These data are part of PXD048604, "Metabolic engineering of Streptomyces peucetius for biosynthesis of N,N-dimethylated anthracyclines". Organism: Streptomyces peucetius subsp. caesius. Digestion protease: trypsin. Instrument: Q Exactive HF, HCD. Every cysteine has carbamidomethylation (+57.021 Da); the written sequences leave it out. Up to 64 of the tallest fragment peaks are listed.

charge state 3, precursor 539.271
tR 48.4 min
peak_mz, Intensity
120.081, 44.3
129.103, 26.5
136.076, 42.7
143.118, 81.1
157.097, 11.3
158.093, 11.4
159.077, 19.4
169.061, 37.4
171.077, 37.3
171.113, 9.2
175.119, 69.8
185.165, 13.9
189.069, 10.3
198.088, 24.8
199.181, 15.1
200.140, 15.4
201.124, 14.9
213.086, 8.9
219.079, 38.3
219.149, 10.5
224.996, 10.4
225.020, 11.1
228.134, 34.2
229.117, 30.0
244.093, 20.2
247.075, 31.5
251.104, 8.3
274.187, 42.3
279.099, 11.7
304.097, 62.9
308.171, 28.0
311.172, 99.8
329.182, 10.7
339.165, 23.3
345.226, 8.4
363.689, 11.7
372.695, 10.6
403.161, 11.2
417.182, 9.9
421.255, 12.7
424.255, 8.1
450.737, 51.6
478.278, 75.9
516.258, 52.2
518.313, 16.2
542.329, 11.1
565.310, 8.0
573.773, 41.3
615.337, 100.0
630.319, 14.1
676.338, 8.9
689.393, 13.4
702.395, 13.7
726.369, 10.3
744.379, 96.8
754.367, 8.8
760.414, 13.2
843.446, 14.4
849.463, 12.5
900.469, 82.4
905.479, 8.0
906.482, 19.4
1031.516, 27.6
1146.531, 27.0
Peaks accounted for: 175.119 = y1 +R, 274.187 = y2 +V, 421.255 = y3 +F, 478.278 = y4 +G, 615.337 = y5 +H, 308.171 = y5^2, 744.379 = y6 +E, 372.695 = y6^2, 843.446 = y7 +V, 900.469 = y8 +G, 450.737 = y8^2, 1031.516 = y9 +M, 516.258 = y9^2, 1146.531 = y10 +D, 573.773 = y10^2, 630.319 = y11^2 +I, 244.093 = b3 +EGG, 158.093 = y1-17, 726.369 = y6-18, 363.689 = y6-18^2, 169.061 = b2-18, 339.165 = b4-18, 159.077 = a2, 129.103 = int GV-28, 143.118 = int GL-28, 157.097 = int GV, 171.113 = int GL, 189.069 = int MG, 201.124 = int ID-28, 219.079 = int DM-28, 228.134 = int GGL, 229.117 = int ID, 247.075 = int DM, 304.097 = int DMG, 417.182 = int IDMG, 120.081 = imm F
ID: EGGLIDMGVEHGFVR
How sure: near certain, 99%
Modifications: none; Chemical formula: C70H110N20O22S; Calculated mass: 1614.7824 Da; Share of listed intensity explained: 73%; Cleavages seen: 12 of 14; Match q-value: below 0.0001; Protein: Protein RecA (recA, A0ABY6IDK2); Position in protein: 271-285; Precursor neutral mass: 1614.791 Da; Order not shown by the fragments: E1-G3